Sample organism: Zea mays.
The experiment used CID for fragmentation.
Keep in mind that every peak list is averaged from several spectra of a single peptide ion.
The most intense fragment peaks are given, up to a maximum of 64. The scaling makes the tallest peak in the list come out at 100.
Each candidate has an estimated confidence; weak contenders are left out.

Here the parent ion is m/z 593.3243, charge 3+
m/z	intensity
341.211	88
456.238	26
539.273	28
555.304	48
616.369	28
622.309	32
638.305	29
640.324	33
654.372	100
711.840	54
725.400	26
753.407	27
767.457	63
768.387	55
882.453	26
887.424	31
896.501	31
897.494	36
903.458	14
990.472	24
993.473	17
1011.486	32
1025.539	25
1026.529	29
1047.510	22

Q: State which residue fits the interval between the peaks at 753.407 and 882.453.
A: The two peaks differ by 129.046; this matches glutamate (E), residue mass 129.043.

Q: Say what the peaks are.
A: y6 = 654.372 | y3 = 341.211 | y7 = 767.457 | y5 = 555.304 | b7 = 640.324 | b10 = 1011.486 | b7-H2O = 622.309 | y8 = 896.501 | y9 13C = 1026.529 | b6 = 539.273 | b8 = 753.407 | b9 = 882.453 | y4 = 456.238 | y13++ = 725.400 | y9 = 1025.539 | b10-H2O = 993.473

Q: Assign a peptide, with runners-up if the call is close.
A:
1. AAGEPLTIEEIVVDPPK | 99%

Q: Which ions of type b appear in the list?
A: b6, b7, b8, b9 and b10.

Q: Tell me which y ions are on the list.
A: y3, y4, y5, y6, y7, y8, y9 and y13.

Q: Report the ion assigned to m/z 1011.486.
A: At m/z 1011.486: b10, corresponding to the first 10 residues (AAGEPLTIEE), charge 1+.

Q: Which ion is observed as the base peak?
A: m/z 654.372 corresponds to y6, i.e. the last 6 residues (VVDPPK), charge 1+.